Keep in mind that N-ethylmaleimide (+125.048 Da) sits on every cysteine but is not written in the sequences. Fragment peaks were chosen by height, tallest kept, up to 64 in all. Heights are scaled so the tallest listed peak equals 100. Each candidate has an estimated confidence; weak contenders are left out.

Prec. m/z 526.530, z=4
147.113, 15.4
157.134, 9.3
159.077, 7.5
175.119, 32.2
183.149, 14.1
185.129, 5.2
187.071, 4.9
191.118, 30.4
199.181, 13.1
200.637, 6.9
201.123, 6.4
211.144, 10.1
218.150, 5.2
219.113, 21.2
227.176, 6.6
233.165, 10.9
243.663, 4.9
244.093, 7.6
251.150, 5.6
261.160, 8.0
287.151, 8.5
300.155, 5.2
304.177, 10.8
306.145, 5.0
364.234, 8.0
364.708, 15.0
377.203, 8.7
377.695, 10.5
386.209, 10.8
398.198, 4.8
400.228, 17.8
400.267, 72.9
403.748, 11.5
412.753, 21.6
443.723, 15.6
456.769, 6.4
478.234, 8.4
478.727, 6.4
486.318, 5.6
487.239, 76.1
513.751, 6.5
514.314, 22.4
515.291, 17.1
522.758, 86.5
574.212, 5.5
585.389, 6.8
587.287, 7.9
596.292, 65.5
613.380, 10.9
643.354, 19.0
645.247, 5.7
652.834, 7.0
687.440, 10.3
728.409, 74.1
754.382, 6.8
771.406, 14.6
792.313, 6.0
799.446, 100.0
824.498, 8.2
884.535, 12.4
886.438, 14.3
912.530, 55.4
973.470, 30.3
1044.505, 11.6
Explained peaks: y(1) +R 175.119 | y(3) +PK 400.267 | y(3)++ 200.637 | y(4) +D 515.291 | y(5) +Q 643.354 | y(6) +Q 771.406 | y(6)++ 386.209 | y(7) +D 886.438 | y(7)++ 443.723 | y(8) +S 973.470 | y(8)++ 487.239 | y(9) +A 1044.505 | y(9)++ 522.758 | y(10)++ +F 596.292 | y(11)++ +L 652.834 | b(2) +FR 304.177 | b(4) +PI 514.314 | b(5) +V 613.380 | b(6) +D 728.409 | b(6)++ 364.708 | b(7) +A 799.446 | b(7)++ 400.228 | b(8) +L 912.530 | b(8)++ 456.769 | y(6)-NH3 754.382 | y(6)-H2O++ 377.203 | y(6)-NH3++ 377.695 | y(8)-H2O++ 478.234 | y(8)-NH3++ 478.727 | y(9)-H2O++ 513.751 | y(10)-H2O++ 587.287 | b(2)-NH3 287.151 | a(4) 486.318 | a(5) 585.389 | a(8) 884.535 | internal AL-CO 157.134 | internal AS 159.077 | internal PI-CO 183.149 | internal AL 185.129 | internal DA 187.071 | internal FA-CO 191.118 | internal PI 211.144 | internal FA 219.113 | internal LF-CO 233.165 | internal DQ 244.093 | internal LF 261.160 | internal DAL 300.155 | internal FAS 306.145
Proposed sequence: FRPIVDALFASDQQDPKR [99%]
Elemental formula: C94H147N27O28 | Calculated mass: 2102.0909 Da | Intensity explained: 88% | Backbone bonds with an ion: 14 of 17 | Measured neutral mass: 2102.091 Da | Order not shown by the fragments: F1-R2, P3-I4, P16-K17

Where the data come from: Material from Drosophila melanogaster was analysed. Experimental condition: strain: S2R+; material: cells; genotype: control knockdown (lacZ dsRNA). Enzymatic digestion was performed using trypsin. Instrument used: Q Exactive Plus. Fragmentation used: HCD.